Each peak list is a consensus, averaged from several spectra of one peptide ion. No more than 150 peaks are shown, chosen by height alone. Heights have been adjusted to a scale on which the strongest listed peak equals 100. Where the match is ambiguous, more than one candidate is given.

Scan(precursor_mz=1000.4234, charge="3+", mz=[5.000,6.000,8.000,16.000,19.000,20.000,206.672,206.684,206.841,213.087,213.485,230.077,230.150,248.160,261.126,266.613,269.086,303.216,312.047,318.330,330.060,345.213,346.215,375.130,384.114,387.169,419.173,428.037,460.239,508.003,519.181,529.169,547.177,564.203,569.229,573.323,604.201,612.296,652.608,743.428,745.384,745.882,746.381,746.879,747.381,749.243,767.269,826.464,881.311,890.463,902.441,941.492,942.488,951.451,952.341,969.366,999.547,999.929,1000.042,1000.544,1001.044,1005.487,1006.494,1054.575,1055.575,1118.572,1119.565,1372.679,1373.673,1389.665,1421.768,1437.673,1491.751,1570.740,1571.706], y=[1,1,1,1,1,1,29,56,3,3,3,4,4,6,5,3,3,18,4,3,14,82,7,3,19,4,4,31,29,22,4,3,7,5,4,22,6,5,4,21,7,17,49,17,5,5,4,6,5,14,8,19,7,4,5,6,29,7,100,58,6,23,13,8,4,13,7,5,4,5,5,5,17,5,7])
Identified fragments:
mz,ion
248.160,y2+ +TK
345.213,y3+ +P
460.239,y4+ +D
573.323,y5+ +L
743.428,y7+ +GI
890.463,y8+ +M(+15.99)
1005.487,y9+ +D
1118.572,y10+ +I
230.077,b3+ +GGD
564.203,b6+ +GNY
969.366,b10+
230.150,y2-H2O+
826.464,y8-CH4SO+
941.492,y9-CH4SO+
1054.575,y10-CH4SO+
1373.673,y13-CH4SO+
269.086,b4-H2O+
384.114,b5-NH3+
547.177,b6-NH3+
604.201,b7-NH3+
881.311,b9-NH3+
952.341,b10-NH3+
213.087,internal DP
261.126,internal M(+15.99)I
346.215,y3+ M+1
942.488,y9-CH4SO+ M+1
1006.494,y9+ M+1
1055.575,y10-CH4SO+ M+1
1119.565,y10+ M+1
Best candidate: GGDGNYGYNAATEEYGN(+0.98)M(+15.99)IDM(+15.99)GILDPTK
Certainty: 0.85
Not ruled out: another sequence or form, probability 0.15
PTMs: deamidation on N17, oxidation on M18 and oxidation on M21 | Formula: C126H187N31O50S2 | Backbone bonds with an ion: 11 of 27 | Residues the ladder does not order: G1-D3, G4-Y6, G7-A10, A11-M18, G22-I23, T27-K28

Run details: The sample derives from Escherichia coli. Fragmentation by HCD.